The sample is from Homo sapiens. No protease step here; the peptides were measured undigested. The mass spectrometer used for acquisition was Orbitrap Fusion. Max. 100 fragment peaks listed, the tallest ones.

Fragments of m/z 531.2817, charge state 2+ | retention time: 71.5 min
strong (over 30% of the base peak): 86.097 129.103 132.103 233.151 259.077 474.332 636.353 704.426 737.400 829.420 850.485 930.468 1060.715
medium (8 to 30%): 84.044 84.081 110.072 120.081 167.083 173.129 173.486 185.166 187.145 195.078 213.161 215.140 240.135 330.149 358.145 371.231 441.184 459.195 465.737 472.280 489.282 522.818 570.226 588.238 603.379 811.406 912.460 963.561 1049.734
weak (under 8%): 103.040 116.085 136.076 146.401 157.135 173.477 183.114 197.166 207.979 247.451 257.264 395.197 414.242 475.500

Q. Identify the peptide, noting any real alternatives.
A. [Gln->pyro-Glu]-QM[Oxidation]VTEKITL (high, 99%)

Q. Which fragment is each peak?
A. 84.044 a1 | 84.081 imm. K-NH3 | 86.097 imm. L/I | 132.103 y1 | 195.078 b2-CH4SO | 215.140 y2-H2O | 233.151 y2 | 259.077 b2 | 330.149 a3 | 358.145 b3 | 371.231 int EKI | 395.197 b4-CH4SO | 441.184 b4-H2O | 459.195 b4 | 465.737 b8(2+) | 472.280 int TEKI | 474.332 y4 | 570.226 b5-H2O | 588.238 b5 | 603.379 y5 | 704.426 y6 | 811.406 b7-H2O | 829.420 b7 | 912.460 b8-H2O | 930.468 b8